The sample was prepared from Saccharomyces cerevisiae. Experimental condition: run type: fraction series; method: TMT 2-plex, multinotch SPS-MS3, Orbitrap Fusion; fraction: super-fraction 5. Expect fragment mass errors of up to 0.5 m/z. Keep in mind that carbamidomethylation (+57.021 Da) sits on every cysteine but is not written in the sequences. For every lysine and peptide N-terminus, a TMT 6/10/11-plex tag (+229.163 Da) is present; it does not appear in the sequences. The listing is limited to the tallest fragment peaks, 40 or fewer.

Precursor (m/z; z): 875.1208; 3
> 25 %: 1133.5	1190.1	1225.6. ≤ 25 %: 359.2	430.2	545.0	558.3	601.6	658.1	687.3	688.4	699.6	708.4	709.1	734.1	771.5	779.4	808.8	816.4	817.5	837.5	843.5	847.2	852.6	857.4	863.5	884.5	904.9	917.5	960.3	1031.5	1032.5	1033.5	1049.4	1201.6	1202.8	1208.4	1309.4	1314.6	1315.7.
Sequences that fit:
1. VDMPVIFGLLTCMTEEQALAR (very strong)
Modifications: only the fixed ones
Matched intensity: 77%
Bonds covered: 14 of 20
Protein: 6,7-dimethyl-8-ribityllumazine synthase (RIB4, P50861)
Location: 117-137
Protein's organism: Saccharomyces cerevisiae
Ion assignments: {"359.2": "y3", "430.2": "y4", "545.0": "b8^2", "558.3": "y5", "601.6": "b9^2", "658.1": "b10^2", "687.3": "y6", "688.4": "y6 M+1", "699.6": "b11-H2O^2", "708.4": "b11^2", "771.5": "b5", "779.4": "b12-H2O^2", "816.4": "y7", "817.5": "y7 M+1", "884.5": "b6", "904.9": "b14^2", "917.5": "y8", "1033.5": "b16^2", "1133.5": "b18^2", "1190.1": "b19^2", "1201.6": "b9", "1208.4": "y10", "1225.6": "b20^2", "1309.4": "y11", "1314.6": "b10", "1315.7": "b10 M+1"}